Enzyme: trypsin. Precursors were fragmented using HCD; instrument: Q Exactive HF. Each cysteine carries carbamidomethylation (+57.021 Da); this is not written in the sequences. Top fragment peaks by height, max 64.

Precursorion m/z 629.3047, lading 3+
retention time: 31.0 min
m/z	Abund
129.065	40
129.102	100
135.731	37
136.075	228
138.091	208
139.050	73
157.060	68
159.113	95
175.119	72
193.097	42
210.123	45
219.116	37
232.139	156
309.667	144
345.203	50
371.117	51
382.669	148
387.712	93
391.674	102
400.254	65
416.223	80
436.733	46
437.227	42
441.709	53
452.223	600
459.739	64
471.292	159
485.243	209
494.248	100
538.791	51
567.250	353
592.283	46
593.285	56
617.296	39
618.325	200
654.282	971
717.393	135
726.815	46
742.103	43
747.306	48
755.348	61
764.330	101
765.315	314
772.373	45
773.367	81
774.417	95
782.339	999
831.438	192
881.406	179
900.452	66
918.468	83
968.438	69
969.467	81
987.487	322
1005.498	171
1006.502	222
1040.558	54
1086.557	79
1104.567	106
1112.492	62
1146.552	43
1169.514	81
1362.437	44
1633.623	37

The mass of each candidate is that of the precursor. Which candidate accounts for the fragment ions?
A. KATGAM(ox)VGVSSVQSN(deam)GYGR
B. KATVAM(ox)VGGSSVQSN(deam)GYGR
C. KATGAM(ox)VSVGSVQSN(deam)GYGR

The answer is KATVAM(ox)VGGSSVQSN(deam)GYGR, option B. Ion types: b and y; matched: 15 for A, 24 for B and 13 for C.

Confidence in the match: 0.99
Fragment assignments: {"imm. Y": 136.075, "y1": 175.119, "y2": 232.139, "b6++": 309.667, "y7-H2O++": 382.669, "b8++": 387.712, "y7++": 391.674, "b4": 400.254, "b9++": 416.223, "y4": 452.223, "b10++": 459.739, "b5": 471.292, "b11-H2O++": 494.248, "y5": 567.250, "b6": 618.325, "y6": 654.282, "b7": 717.393, "y7-H2O": 764.330, "y7-NH3": 765.315, "b8": 774.417, "y7": 782.339, "b9": 831.438, "y8": 881.406, "b10-H2O": 900.452, "b10": 918.468, "y9": 968.438, "b11-H2O": 987.487, "b11": 1005.498, "b12-H2O": 1086.557, "b12": 1104.567, "y11": 1112.492, "y12": 1169.514}